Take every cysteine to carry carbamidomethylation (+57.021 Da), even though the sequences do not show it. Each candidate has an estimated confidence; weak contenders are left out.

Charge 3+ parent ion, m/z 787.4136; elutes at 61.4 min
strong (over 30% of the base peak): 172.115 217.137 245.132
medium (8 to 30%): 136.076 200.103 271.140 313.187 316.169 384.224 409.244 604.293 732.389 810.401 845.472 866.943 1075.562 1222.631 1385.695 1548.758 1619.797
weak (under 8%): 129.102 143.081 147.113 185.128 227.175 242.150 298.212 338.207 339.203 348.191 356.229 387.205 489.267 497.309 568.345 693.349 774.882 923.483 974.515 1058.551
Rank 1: MIAAQLLAYYFTELKDDQVK
Estimated confidence: firm, 99%
Bonds covered: 16 of 19
Organism: Homo sapiens
Residues whose order the peaks leave open: M1-I2, D17-V19
Peak identities: 129.10: y1-H2O; 136.08: imm(Y); 143.08: internal AA; 147.11: y1; 185.13: internal IA; 200.10: internal AQ; 217.14: a2; 227.18: internal LL; 242.15: internal QL; 245.13: b2; 271.14: internal AAQ; 298.21: internal LLA; 313.19: internal AQL; 316.17: b3; 348.19: internal LAY; 356.23: y3-H2O; 384.22: internal IAAQ; 387.21: b4; 489.27: y4; 604.29: y5; 693.35: y11^2; 732.39: y6; 774.88: y12^2; 810.40: y13^2; 845.47: y7; 866.94: y14^2; 923.48: y15^2; 974.52: y8; 1058.55: y18^2; 1075.56: y9; 1222.63: y10; 1385.70: y11; 1548.76: y12; 1619.80: y13

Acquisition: This sample is of Homo sapiens origin. Digestion protease: trypsin. MS/MS fragmentation: HCD.